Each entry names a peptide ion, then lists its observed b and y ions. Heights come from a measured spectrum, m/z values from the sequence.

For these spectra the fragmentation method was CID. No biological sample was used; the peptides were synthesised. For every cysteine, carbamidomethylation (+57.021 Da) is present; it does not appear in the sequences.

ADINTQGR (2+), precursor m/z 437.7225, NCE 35
[175.1190, 14] y1
[187.0713, 22] b2
[231.1270, 2] y4(2+)
[232.1404, 21] y2
[300.1554, 25] b3
[344.6905, 78] y6(2+)
[360.1990, 60] y3
[402.2039, 18] y7(2+)
[414.1983, 25] b4
[461.2467, 49] y4
[515.2460, 13] b5
[575.2896, 100] y5
[643.3046, 13] b6
[688.3737, 41] y6
[700.3260, 5] b7
[803.4006, 1] y7

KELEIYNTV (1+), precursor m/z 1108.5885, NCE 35
[333.1768, 1] y3
[371.2289, 7] b3
[496.2402, 2] y4
[500.2715, 12] b4
[609.3243, 3] y5
[613.3555, 54] b5
[738.3668, 3] y6
[776.4189, 78] b6
[851.4509, 6] y7
[890.4618, 52] b7
[980.4935, 4] y8
[991.5095, 100] b8

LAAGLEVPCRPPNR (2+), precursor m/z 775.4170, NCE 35
[256.1656, 2] b3
[289.1619, 1] y2
[313.1870, 8] b4
[386.2146, 5] y3
[426.2711, 5] b5
[448.7296, 20] y7(2+)
[483.2674, 100] y4
[498.2638, 94] y8(2+)
[534.2869, 3] b10(2+)
[555.3137, 18] b6
[562.7851, 10] y9(2+)
[582.8134, 3] b11(2+)
[619.3271, 12] y10(2+)
[631.3397, 2] b12(2+)
[639.3685, 12] y5
[647.8379, 28] y11(2+)
[654.3821, 22] b7
[683.3564, 33] y12(2+)
[688.3612, 6] b13(2+)
[718.8750, 12] y13(2+)
[751.4349, 11] b8
[799.3992, 1] y6
[896.4519, 44] y7
[911.4655, 6] b9
[995.5203, 18] y8
[1067.5667, 83] b10
[1124.5630, 5] y9
[1164.6194, 3] b11
[1237.6470, 1] y10
[1261.6721, 3] b12
[1294.6685, 1] y11
[1365.7056, 1] y12
[1375.7151, 33] b13

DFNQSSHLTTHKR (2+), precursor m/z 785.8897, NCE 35
[263.1026, 1] b2
[303.2139, 5] y2
[377.1456, 5] b3
[440.2728, 4] y3
[465.2092, 5] b8(2+)
[490.2752, 6] y8(2+)
[533.7913, 4] y9(2+)
[541.3205, 15] y4
[566.2569, 9] b10(2+)
[592.2361, 9] b5
[597.8206, 8] y10(2+)
[634.7864, 6] b11(2+)
[642.3682, 25] y5
[654.8420, 24] y11(2+)
[679.2682, 28] b6
[698.8339, 13] b12(2+)
[728.3762, 100] y12(2+)
[755.4523, 57] y6
[816.3271, 6] b7
[892.5112, 17] y7
[929.4112, 23] b8
[979.5432, 52] y8
[1030.4589, 19] b9
[1066.5752, 30] y9
[1131.5065, 9] b10
[1194.6338, 2] y10
[1396.6604, 29] b12
[1455.7451, 1] y12

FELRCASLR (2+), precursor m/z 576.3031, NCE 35
[175.1190, 4] y1
[277.1183, 4] b2
[288.2030, 2] y2
[375.2350, 2] y3
[381.7056, 1] y6(2+)
[389.1892, 1] b6(2+)
[390.2024, 1] b3
[438.2476, 100] y7(2+)
[446.2722, 4] y4
[489.2473, 1] b8(2+)
[546.3035, 6] b4
[606.3028, 7] y5
[706.3341, 1] b5
[762.4039, 1] y6
[777.3712, 3] b6
[864.4033, 4] b7
[875.4880, 1] y7
[977.4873, 8] b8
[1004.5306, 1] y8

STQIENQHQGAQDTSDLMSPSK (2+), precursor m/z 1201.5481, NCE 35
[418.2296, 24] y4
[430.2296, 2] b4
[549.2701, 12] y5
[559.2722, 3] b5
[604.7768, 1] y11(2+)
[640.2953, 1] y12(2+)
[661.8078, 1] b12(2+)
[662.3542, 49] y6
[673.3151, 2] b6
[732.8354, 1] y14(2+)
[769.8452, 1] b14(2+)
[777.3811, 11] y7
[801.3649, 14] y15(2+)
[801.3737, 14] b7
[813.3611, 1] b15(2+)
[864.4131, 15] y8
[865.3941, 5] y16(2+)
[870.8746, 1] b16(2+)
[927.4166, 2] b17(2+)
[938.4326, 34] b8
[965.4608, 87] y9
[992.9369, 2] b18(2+)
[1066.4912, 59] b9
[1080.4878, 31] y10
[1084.9792, 1] b20(2+)
[1123.5127, 12] b10
[1158.0321, 3] y21(2+)
[1194.5498, 2] b11
[1208.5464, 6] y11
[1279.5835, 16] y12
[1322.6084, 23] b12
[1336.6050, 100] y13
[1437.6353, 60] b13
[1464.6635, 25] y14
[1538.6830, 10] b14
[1601.7224, 59] y15
[1625.7150, 6] b15
[1729.7810, 6] y16
[1740.7419, 52] b16
[1843.8240, 13] y17
[1853.8260, 18] b17
[1972.8665, 9] y18
[1984.8665, 46] b18

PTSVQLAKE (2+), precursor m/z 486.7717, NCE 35
[148.0604, 7] y1
[199.1077, 22] b2
[276.1554, 33] y2
[286.1397, 3] b3
[294.6712, 1] y5(2+)
[347.1925, 21] y3
[385.2082, 8] b4
[387.7214, 1] y7(2+)
[413.2451, 8] b8(2+)
[438.2453, 1] y8(2+)
[460.2766, 21] y4
[513.2667, 15] b5
[588.3351, 19] y5
[626.3508, 22] b6
[687.4036, 14] y6
[697.3879, 66] b7
[774.4356, 100] y7
[825.4828, 23] b8
[875.4833, 31] y8

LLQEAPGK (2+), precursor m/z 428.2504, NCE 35
[147.1128, 1] y1
[204.1343, 1] y2
[227.1754, 35] b2
[251.1370, 1] y5(2+)
[301.1870, 13] y3
[315.1663, 23] y6(2+)
[355.2340, 10] b3
[372.2242, 13] y4
[484.2766, 4] b4
[501.2667, 23] y5
[555.3137, 6] b5
[629.3253, 100] y6
[652.3665, 1] b6
[709.3879, 1] b7
[742.4094, 4] y7

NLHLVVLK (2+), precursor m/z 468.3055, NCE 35
[147.1128, 4] y1
[228.1343, 7] b2
[260.1969, 5] y2
[286.2125, 1] y5(2+)
[289.1765, 1] b5(2+)
[338.7107, 1] b6(2+)
[354.7420, 100] y6(2+)
[359.2653, 6] y3
[365.1932, 11] b3
[395.2527, 1] b7(2+)
[411.2840, 17] y7(2+)
[458.3337, 11] y4
[478.2773, 3] b4
[571.4178, 27] y5
[577.3456, 7] b5
[676.4141, 11] b6
[708.4767, 67] y6
[789.4981, 14] b7
[821.5607, 1] y7

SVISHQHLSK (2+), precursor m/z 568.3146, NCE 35
[187.1077, 11] b2
[234.1448, 17] y2
[262.6450, 1] b5(2+)
[300.1918, 5] b3
[347.2289, 15] y3
[375.2063, 13] y6(2+)
[387.2238, 5] b4
[395.2037, 4] b7(2+)
[418.7223, 36] y7(2+)
[451.7458, 10] b8(2+)
[475.2643, 100] y8(2+)
[484.2878, 17] y4
[495.2618, 23] b9(2+)
[524.2827, 18] b5
[612.3464, 28] y5
[652.3413, 13] b6
[749.4053, 22] y6
[789.4002, 21] b7
[836.4373, 57] y7
[902.4843, 28] b8
[949.5214, 26] y8
[989.5163, 11] b9
[1048.5898, 1] y9